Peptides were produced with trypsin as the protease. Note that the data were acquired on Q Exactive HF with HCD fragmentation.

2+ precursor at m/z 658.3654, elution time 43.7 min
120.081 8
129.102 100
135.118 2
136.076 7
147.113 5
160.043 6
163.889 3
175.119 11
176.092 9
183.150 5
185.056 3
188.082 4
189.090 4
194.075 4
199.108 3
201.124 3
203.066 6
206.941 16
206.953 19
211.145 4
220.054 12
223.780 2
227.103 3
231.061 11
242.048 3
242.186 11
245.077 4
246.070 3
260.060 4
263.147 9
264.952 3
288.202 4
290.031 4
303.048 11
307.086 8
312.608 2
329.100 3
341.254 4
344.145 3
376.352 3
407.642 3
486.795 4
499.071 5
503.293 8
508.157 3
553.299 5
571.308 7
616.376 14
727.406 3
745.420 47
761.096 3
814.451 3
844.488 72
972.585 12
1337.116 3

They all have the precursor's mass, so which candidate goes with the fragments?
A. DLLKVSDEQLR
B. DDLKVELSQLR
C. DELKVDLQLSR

B = DDLKVELSQLR. Per candidate, the matched b and y ions number 3 for A, 11 for B and 5 for C.

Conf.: 99%
Ions assigned: y1+ 175.119, a2+ 203.066, b2+ 231.061, y2+ 288.202, internal LKV 341.254, b3+ 344.145, y8++ 486.795, y4+ 503.293, b5-H2O+ 553.299, b5+ 571.308, y5+ 616.376, y6-H2O+ 727.406, y6+ 745.420, y7+ 844.488, y8+ 972.585